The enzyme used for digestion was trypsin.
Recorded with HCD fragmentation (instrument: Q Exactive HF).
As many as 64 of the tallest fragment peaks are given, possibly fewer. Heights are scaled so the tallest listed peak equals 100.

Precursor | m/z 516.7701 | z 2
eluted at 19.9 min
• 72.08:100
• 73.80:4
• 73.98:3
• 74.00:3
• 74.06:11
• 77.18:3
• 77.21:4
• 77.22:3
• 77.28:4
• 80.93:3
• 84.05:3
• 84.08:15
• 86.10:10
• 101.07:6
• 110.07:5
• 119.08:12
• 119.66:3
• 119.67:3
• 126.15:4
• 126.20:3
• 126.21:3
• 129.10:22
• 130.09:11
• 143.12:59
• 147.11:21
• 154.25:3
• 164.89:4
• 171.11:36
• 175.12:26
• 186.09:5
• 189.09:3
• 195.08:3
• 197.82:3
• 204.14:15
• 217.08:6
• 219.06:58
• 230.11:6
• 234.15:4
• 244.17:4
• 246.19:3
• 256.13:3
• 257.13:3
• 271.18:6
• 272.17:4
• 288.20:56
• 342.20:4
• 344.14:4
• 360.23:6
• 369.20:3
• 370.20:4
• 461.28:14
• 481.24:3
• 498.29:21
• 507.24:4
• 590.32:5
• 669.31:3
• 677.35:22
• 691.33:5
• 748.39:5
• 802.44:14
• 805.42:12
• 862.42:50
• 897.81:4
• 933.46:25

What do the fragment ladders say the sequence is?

Since the precursor at m/z 516.7701 has charge 2+, its neutral mass is 1031.526 Da.

The y-ion series, read from the C-terminus, with a start of 19.018 (water plus a proton):
y1 147.11: +128.09 = K
y2 246.19: +99.08 = V
y(n) 360.23: +114.04 = possibly N, or G + G
y(n) 461.28: +101.05 = T
y(n) 590.32: +129.04 = E
y(n) 677.35: +87.03 = S
y(n) 748.39: +71.04 = A
y(n) 805.42: +57.03 = G
y(n) 862.42: +57.00 = G
y(n) 933.46: +71.04 = A
MH+ exceeds the last y ion by 99.07, corresponding to V

What the steps support is VAGGASET[114.04]VK; they leave the rest open.

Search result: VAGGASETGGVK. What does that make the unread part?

114.04 Da is GG, whose residues add up to 114.043.
Its calculated mass is 1031.525 Da, and the precursor gives 1031.526.

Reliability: 99%
Annotated peaks: imm. V at 72.08, imm. T at 74.06, imm. E-H2O at 84.05, imm. K-NH3 at 84.08, y(1)-H2O+ at 129.10, y(1)-NH3+ at 130.09, a(2)+ at 143.12, y(1)+ at 147.11, b(2)+ at 171.11, int. AGG at 186.09, int. SE-CO at 189.09, int. SE at 217.08, y(2)+ at 246.19, int. AGGA at 257.13, y(4)+ at 360.23, y(5)+ at 461.28, y(6)+ at 590.32, y(7)+ at 677.35, y(8)+ at 748.39, y(9)+ at 805.42, y(10)+ at 862.42, y(11)+ at 933.46